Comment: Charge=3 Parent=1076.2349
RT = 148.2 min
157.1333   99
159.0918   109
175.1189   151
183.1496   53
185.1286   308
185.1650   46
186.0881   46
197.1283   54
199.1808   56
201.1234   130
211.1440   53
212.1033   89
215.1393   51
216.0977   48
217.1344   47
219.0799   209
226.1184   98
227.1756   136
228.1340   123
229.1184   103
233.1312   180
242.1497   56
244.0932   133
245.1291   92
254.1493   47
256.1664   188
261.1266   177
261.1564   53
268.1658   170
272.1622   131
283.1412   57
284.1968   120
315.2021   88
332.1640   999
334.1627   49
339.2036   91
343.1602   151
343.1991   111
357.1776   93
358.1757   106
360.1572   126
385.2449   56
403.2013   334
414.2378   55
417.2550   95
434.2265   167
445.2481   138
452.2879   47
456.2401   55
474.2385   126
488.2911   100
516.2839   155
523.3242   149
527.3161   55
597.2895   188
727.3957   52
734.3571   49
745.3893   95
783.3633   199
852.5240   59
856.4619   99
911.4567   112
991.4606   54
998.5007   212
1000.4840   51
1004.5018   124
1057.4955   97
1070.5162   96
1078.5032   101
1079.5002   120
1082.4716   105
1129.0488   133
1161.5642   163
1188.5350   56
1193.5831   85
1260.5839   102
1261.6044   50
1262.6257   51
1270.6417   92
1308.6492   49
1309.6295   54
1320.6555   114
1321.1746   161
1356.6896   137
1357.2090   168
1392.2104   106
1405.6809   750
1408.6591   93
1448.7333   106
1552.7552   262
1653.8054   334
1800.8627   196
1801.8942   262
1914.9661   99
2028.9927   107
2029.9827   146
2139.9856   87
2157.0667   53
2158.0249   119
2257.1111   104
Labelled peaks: y4 = 434.2265, y5 +Y = 597.2895, y6 +W = 783.3633, y7 +K = 911.4567, y7++ = 456.2401, y8 +S = 998.5007, y9 +Y = 1161.5642, y10 +F = 1308.6492, y11 +P = 1405.6809, y12 +F = 1552.7552, y13 +T = 1653.8054, y14 +F = 1800.8627, y16 +DL = 2028.9927, y17 +Q = 2157.0667, y22++ = 1320.6555, b2 +IA = 185.1286, b3 +M(+15.99) = 332.1640, b4 +L = 445.2481, b5 +A = 516.2839, b8 +ATG = 745.3893, y17-NH3 = 2139.9856, y17-NH3++ = 1070.5162, b3-CH4SO = 268.1658, b5-CH4SO = 452.2879, b6-CH4SO = 523.3242, a2 = 157.1333, a4 = 417.2550, a5 = 488.2911, internal-TGL-H2O = 254.1493, internal-LAA = 256.1664, internal-TGL = 272.1622, internal-GLI = 284.1968, internal-VQD = 343.1602, internal-ATGL = 343.1991, internal-QDL = 357.1776, internal-TGLI = 385.2449, internal-AM(+15.99)LA = 403.2013, imm(W) = 159.0918, y16 isotope = 2029.9827
Sequences that fit: {"IAM(+15.99)LAATGLIVQDLFTFPFYSKWYTGEK": 0.99}
Mods: oxidation on M3 | Precursor mass error: +11.4 ppm | Observed mass: 3225.683 Da

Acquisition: The proteins had been digested by trypsin. For these measurements the instrument was Q Exactive.